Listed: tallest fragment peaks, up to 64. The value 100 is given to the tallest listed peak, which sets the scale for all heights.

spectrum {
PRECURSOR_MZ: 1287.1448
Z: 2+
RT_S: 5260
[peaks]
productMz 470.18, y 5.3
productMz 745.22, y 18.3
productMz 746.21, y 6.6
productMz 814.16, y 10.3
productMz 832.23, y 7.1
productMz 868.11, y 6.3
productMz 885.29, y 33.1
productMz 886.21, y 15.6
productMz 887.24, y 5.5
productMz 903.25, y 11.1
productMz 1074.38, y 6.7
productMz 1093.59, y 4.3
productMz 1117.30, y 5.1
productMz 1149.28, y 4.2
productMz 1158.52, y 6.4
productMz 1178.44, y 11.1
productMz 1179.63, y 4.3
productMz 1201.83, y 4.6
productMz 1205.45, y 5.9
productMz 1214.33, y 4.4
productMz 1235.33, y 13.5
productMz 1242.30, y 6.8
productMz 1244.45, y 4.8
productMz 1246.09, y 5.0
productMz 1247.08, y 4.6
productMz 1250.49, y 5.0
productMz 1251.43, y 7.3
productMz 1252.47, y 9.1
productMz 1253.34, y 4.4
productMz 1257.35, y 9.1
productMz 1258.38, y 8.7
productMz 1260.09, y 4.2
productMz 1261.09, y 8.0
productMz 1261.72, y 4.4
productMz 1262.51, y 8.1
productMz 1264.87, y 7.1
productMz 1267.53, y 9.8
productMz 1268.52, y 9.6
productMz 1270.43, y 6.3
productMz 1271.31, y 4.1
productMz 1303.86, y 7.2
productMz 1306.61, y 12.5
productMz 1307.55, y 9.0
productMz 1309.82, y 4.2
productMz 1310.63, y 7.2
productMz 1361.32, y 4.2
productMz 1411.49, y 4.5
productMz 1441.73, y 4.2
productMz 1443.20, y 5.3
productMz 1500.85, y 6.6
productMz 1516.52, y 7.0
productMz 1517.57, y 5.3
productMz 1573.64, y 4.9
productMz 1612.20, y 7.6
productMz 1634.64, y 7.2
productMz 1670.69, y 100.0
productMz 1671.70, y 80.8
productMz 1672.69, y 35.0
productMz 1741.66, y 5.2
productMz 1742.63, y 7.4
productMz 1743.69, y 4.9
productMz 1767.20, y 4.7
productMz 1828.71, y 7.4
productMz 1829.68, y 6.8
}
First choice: [+57.0215]-LSLVC[+57.0215]DSAPGPITMDLTGDLEALK
Assignment confidence: 80%
Neutral mass: 2572.275 Da
What each peak is: 1074.38 = y10, 1205.45 = y11, 1306.61 = y12, 1516.52 = y14, 1573.64 = y15, 1670.69 = y16, 1741.66 = y17, 1158.52 = y22 2+, 470.18 = b4, 832.23 = b7, 903.25 = b8, 1267.53 = b12, 814.16 = b7-H2O, 885.29 = b8-H2O, 1250.49 = b12-NH3, 745.22 = b6 or y7, 886.21 = b8-H2O iso1, 1268.52 = b12 iso1, 1307.55 = y12 iso1, 1517.57 = y14 iso1, 1671.70 = y16 iso1

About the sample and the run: Proteolysis: trypsin. Fragmentation method: CID. Fragment m/z values are accurate only to about 0.5.